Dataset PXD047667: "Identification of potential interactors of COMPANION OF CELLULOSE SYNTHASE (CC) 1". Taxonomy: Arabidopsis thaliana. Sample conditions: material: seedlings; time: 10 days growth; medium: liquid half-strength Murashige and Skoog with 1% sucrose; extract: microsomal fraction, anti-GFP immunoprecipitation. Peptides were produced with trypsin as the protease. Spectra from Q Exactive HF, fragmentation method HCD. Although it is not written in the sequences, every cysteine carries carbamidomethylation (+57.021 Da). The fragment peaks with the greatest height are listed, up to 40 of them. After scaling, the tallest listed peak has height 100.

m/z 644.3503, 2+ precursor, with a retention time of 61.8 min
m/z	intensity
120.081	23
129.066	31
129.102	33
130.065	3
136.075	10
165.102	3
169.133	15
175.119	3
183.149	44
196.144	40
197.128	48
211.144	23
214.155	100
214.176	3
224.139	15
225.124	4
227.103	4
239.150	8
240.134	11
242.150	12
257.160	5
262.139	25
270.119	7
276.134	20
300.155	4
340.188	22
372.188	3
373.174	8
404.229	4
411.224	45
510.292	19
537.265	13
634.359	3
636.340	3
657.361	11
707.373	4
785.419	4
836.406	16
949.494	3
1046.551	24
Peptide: QIPIEAVFQKD
Posterior probability: 0.99
Other possibilities: none in contention
Elemental formula: C59H94N14O18; Precursor mass error: -0.8 ppm; Share of listed intensity explained: 53%; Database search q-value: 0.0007; Peptide ends: one end was not made by the enzyme
Annotated peaks: 214.16 -> a2, 411.22 -> int(PIEA), 262.14 -> y2, 1046.55 -> y9, 120.08 -> immonium F, 340.19 -> int(PIE), 510.29 -> int(PIEAV), 836.41 -> y7, 224.14 -> b2-18, 537.27 -> y4, 242.15 -> b2, 657.36 -> int(PIEAVF), 373.17 -> y3-17, 225.12 -> b2-17, 300.16 -> int(EAV), 707.37 -> y6, 404.23 -> int(FQK), 949.49 -> y8, 636.34 -> y5, 634.36 -> b6-18, 372.19 -> y3-18